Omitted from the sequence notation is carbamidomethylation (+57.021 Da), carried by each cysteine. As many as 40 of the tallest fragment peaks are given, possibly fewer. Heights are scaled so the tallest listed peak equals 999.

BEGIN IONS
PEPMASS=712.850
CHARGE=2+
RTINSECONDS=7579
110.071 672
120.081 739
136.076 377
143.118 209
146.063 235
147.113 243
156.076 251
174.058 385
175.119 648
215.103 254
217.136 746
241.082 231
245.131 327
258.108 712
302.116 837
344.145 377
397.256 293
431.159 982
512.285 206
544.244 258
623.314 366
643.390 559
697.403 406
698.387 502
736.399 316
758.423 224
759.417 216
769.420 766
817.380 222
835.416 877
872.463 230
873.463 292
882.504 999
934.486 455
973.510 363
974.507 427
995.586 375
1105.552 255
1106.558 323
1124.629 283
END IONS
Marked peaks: 120.081 -> immonium F, 175.119 -> y1, 215.103 -> b2, 344.145 -> b3, 835.416 -> y7, 934.486 -> y8
Likeliest peptide: VDEFVGMLDMIR (confidence 90%)
Modified residues: none
Intensity explained: 19%
Cleavages seen: 5 of 11
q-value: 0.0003
Order not shown by the fragments: V1-D2, G6-I11

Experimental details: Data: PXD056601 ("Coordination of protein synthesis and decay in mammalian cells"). The biological source of the sample is Mus musculus. The enzyme used for digestion was trypsin. These are HCD spectra acquired on Orbitrap Exploris 480.